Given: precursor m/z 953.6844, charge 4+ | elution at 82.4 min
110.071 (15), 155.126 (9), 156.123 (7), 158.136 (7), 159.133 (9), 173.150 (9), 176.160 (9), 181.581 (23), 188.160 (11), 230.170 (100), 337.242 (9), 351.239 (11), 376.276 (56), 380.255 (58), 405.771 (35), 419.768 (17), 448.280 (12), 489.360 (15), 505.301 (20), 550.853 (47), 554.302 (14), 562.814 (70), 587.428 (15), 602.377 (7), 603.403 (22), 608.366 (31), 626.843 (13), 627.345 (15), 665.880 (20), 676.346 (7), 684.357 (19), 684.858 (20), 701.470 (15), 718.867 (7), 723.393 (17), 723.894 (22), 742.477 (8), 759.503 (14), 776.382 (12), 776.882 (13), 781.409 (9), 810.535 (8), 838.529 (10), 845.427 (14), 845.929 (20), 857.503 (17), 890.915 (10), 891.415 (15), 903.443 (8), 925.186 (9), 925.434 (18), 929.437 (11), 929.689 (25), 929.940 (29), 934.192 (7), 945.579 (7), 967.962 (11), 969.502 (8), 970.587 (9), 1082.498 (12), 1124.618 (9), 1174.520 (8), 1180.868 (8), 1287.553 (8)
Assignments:
  376.276 y1 +K(+229.16)
  489.360 y2 +I
  603.403 y3 +N
  759.503 y4 +R
  380.255 y4++
  550.853 y7++ +IID
  608.366 y8++ +D
  665.880 y9++ +D
  723.393 y10++ +D
  845.427 y12++ +ED
  587.428 b1 +(+229.16)-K(+229.16)
  701.470 b2 +N
  351.239 b2++
  838.529 b3 +H
  419.768 b3++
  448.280 b4++ +G
  505.301 b5++ +N
  1124.618 b6 +D
  562.814 b6++
  626.843 b7++ +Q
  684.357 b8++ +D
  742.477 y4-NH3
  857.503 y5-NH3
  970.587 y6-NH3
  554.302 b6-NH3++
  718.867 b9-H3PO4++
  776.382 b10-H3PO4++
  890.915 b12-H3PO4++
  810.535 a3
  110.071 Imm-H
  230.170 tag ion
  627.345 b7++ isotope
  684.858 b8++ isotope
  723.894 y10++ isotope
  776.882 b10-H3PO4++ isotope
  845.929 y12++ isotope
  891.415 b12-H3PO4++ isotope
Peptide matches:
1. (+229.16)-K(+229.16)NHGNDQDS(+79.97)DNDEDEDDDDIIDRNIK(+229.16), 0.99
Formula: C142[13C]12H243N41[15N]3O66P
Precursor mass error: +0.6 ppm
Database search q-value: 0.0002
Source protein: phosphatidate phosphatase (PF3D7_0303200, O77317)
Residues: 201-226
Precursor neutral mass: 3810.708 Da
Residues the ladder does not order: S9-D14, E15-D16, I20-D22

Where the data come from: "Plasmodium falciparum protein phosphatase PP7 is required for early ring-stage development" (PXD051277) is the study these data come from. Sample source (organism): Plasmodium falciparum 3D7. Sample details: strain: 3D7 DiCre PP7-HA:loxP; material: schizonts (saponin-lysed parasite pellet); medium: RPMI 1640 with Albumax II in human erythrocytes; extract: SMOAC phosphopeptide enrichment, basic reversed-phase fractionation; tmt channels: vehicle (DMSO) vs rapamycin-induced PP7 disruption, 5 each; fraction: fraction 4. Proteolysis was carried out with trypsin. For these measurements the instrument was Orbitrap Eclipse and fragmentation was done by HCD.